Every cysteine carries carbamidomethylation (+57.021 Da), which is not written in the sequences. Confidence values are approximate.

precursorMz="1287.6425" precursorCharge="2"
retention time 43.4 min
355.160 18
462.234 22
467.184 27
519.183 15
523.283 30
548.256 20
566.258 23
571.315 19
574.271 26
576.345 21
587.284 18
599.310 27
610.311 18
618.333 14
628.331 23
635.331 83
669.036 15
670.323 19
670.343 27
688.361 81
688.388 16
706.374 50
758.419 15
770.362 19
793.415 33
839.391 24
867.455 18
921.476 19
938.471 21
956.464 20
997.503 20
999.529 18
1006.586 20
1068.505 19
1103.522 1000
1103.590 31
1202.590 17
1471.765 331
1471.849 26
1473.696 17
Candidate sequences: unassigned

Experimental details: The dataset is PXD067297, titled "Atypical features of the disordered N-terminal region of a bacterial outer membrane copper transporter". Sample: Caulobacter vibrioides NA1000. Sample conditions: strain: NA1000; medium: PYE. Proteins were digested with trypsin. The instrument in this experiment was timsTOF Pro.